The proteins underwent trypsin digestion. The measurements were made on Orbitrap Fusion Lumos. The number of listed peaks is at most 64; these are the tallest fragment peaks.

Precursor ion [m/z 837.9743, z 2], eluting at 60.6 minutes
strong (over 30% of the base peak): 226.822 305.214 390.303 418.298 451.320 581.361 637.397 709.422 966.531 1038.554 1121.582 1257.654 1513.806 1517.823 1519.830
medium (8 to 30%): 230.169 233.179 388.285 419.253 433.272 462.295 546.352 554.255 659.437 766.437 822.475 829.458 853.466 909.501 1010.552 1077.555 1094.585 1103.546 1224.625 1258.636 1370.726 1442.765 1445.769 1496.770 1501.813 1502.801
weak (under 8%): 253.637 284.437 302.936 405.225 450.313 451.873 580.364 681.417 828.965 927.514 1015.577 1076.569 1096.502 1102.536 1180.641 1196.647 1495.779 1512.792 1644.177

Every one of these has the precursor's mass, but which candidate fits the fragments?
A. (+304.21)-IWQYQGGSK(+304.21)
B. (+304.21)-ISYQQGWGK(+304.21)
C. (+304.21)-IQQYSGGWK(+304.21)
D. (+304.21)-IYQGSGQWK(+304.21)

Best fit: D
Matching b and y ions: 4 for A, 4 for B, 7 for C and 14 for D.

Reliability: firm, 99%
Ions assigned: 305.214 whole tag | 390.303 a1 | 418.298 b1 | 451.320 y1 | 581.361 b2 | 637.397 y2 | 681.417 a3 | 709.422 b3 | 766.437 b4 | 822.475 y4 | 828.965 prec-H2O++ | 829.458 prec-NH3++ | 853.466 b5 | 909.501 y5 | 966.531 y6 | 1010.552 a7 | 1038.554 b7 | 1076.569 y7-H2O | 1077.555 y7-NH3 | 1094.585 y7 | 1224.625 b8 | 1257.654 y8